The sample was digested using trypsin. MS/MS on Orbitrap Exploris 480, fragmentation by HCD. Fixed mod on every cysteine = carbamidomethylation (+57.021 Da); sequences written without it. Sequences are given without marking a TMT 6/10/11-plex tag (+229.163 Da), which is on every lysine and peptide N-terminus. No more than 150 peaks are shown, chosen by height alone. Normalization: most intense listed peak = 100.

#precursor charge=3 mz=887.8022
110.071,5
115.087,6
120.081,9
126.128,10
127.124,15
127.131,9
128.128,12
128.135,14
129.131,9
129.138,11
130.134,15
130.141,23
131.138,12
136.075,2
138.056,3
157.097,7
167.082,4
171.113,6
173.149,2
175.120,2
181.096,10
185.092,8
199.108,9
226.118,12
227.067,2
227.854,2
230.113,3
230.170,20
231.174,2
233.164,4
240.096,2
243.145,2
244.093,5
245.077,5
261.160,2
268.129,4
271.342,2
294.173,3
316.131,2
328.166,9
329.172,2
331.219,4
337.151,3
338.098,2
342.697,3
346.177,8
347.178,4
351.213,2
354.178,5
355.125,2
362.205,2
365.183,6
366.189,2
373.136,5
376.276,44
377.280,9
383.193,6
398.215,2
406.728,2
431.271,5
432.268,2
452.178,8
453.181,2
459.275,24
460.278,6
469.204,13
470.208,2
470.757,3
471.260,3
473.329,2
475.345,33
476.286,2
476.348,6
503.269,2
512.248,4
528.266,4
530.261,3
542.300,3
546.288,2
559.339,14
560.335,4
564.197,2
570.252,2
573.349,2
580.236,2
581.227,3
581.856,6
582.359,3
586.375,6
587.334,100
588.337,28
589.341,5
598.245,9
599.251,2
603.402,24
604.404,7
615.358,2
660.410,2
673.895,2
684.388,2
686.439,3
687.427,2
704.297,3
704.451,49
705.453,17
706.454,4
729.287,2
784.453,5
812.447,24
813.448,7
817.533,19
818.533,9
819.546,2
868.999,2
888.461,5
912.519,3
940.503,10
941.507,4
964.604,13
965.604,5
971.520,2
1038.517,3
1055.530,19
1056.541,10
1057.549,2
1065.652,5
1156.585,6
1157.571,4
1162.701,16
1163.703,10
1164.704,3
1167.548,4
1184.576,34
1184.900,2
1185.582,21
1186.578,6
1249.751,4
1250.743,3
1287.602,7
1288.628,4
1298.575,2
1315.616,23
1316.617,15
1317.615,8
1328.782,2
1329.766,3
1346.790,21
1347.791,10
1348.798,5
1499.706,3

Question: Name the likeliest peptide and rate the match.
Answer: TQQPQQDEMPSPTFLTQVK
Probability correct: 0.99
Next best: none in contention

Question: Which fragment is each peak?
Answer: b3 587.334 | y4 704.451 | y1 376.276 | b8 1184.576 | y2 475.345 | b3 M+1 588.337 | b2 459.275 | y3 603.402 | b5 812.447 | b9 1315.616 | tag reporter 130.141 | y10 1346.790 | b8 M+1 1185.582 | whole tag 230.170 | b7 1055.530 | y5 817.533 | y4 M+1 705.453 | y8 1162.701 | tag reporter 130.134 | b9 M+1 1316.617 | tag reporter 127.124 | a3 559.339 | tag reporter 128.135 | y6 964.604 | PQQD internal 469.204 | QP internal 226.118 | tag reporter 131.138 | tag reporter 128.128 | tag reporter 129.138 | y10 M+1 1347.791 | PT-H2O internal 181.096 | tag reporter 126.128 | b7 M+1 1056.541 | y8 M+1 1163.703 | b6 940.503 | imm(F) 120.081 | tag reporter 129.131 | y5 M+1 818.533 | tag reporter 127.131 | PTF-H2O internal 328.166 | PT internal 199.108 | y1 M+1 377.280 | PQQDE internal 598.245 | PS internal 185.092 | PTF internal 346.177 | b9 M+2 1317.615 | PS-CO internal 157.097 | b5 M+1 813.448 | y3 M+1 604.404 | y2 M+1 476.348 | PSPT internal 383.193 | b8 M+2 1186.578 | PT-CO internal 171.113 | a8 1156.585 | y3-NH3 586.375 | b2 M+1 460.278 | y8(2+) 581.856 | y6 M+1 965.604 | DE internal 245.077 | QQP internal 354.178 | QDE internal 373.136 | y7 1065.652 | y10 M+2 1348.798 | b3 M+2 589.341 | a5 784.453 | QD internal 244.093 | b1 331.219 | b8-NH3 1167.548 | PTF internal M+1 347.178 | b6 M+1 941.507 | PS-H2O internal 167.082 | y4 M+2 706.454 | FL-CO internal 233.164 | y8(2+) M+1 582.359 | b11 1499.706 | PSPTF internal 530.261 | y4-H2O 686.439 | y8 M+2 1164.704 | y10-NH3 1329.766 | TQ internal 230.113 | PQQDE internal M+1 599.251 | MPS internal 316.131 | QDE-H2O internal 355.125 | y4-NH3 687.427 | PQQDEM internal 729.287 | b7 M+2 1057.549 | FL internal 261.160 | y10-H2O 1328.782 | PQQD internal M+1 470.208 | PTF-H2O internal M+1 329.172 | TFL internal 362.205 | y10(2+) 673.895 | b4 684.388 | whole tag M+1 231.174 | DE-H2O internal 227.067

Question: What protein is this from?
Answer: Apolipoprotein C-II (APOC2, P02655), residues 23 to 41.

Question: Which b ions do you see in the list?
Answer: b1, b2, b3, b4, b5, b6, b7, b8, b9 and b11.

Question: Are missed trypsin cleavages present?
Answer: None were missed.